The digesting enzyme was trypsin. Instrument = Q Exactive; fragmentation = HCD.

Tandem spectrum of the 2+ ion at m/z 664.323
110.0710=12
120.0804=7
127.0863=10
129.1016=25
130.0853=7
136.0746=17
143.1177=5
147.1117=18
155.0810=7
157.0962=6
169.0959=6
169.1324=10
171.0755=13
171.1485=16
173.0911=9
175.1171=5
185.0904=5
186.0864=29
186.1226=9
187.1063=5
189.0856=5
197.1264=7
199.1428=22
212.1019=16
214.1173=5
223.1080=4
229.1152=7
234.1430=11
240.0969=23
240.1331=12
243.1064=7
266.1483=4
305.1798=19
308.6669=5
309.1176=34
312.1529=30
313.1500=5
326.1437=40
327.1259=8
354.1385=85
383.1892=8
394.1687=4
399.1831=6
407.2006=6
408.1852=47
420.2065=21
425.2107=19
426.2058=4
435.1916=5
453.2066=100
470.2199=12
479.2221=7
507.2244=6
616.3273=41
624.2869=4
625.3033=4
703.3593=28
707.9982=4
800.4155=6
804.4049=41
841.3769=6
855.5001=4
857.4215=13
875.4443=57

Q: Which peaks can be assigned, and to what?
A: 147.11 = y1 +K, 234.14 = y2 +S, 305.18 = y3 +A, 420.21 = y4 +D, 616.33 = y6 +PV, 703.36 = y7 +S, 804.40 = y8 +T, 875.44 = y9 +A, 240.10 = b3 +(pyro)-QGA, 354.14 = b4 +N, 453.21 = b5 +V, 129.10 = y1-18, 130.09 = y1-17, 435.19 = b5-18, 212.10 = a3, 326.14 = a4, 425.21 = a5, 155.08 = int AT-18, 157.10 = int SP-28, 169.13 = int PV-28, 171.08 = int TS-18, 173.09 = int AT, 185.09 = int SP, 186.09 = int AN, 186.12 = int NV-28, 189.09 = int TS, 197.13 = int PV, 214.12 = int NV, 243.11 = int GAN, 312.15 = int PVD, 383.19 = int PVDA, 399.18 = int SPVD, 470.22 = int PVDAS

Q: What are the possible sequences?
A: (pyro)-QGANVATSPVDASK - 0.99